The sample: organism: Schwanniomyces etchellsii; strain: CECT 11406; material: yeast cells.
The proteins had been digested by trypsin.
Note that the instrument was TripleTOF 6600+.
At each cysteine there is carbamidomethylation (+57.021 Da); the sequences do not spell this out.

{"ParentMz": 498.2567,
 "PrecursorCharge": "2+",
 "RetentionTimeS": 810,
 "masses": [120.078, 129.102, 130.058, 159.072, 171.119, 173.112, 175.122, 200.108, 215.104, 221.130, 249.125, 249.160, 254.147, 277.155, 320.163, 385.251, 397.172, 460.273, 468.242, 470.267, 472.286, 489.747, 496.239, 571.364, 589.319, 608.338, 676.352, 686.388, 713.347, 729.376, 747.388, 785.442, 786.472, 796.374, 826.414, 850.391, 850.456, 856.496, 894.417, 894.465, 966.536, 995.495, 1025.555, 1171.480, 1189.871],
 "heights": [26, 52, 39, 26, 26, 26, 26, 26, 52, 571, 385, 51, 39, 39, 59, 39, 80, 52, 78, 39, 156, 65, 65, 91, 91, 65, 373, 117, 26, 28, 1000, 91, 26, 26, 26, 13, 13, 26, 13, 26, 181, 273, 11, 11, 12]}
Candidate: TFASEAELK [99%]
Chemical formula: C44H70N10O16 | Calculated monoisotopic mass: 994.4971 Da | Error: +1.7 ppm | Matched intensity: 59% | Bonds covered: 5 of 8 | Neutral mass: 994.499 Da
Explained peaks:
m/z 129.102: y1-H2O
m/z 221.130: a2
m/z 249.125: b2
m/z 320.163: b3
m/z 460.273: y4
m/z 489.747: p-NH3 2+
m/z 589.319: y5
m/z 676.352: y6
m/z 729.376: y7-H2O
m/z 747.388: y7
m/z 894.465: y8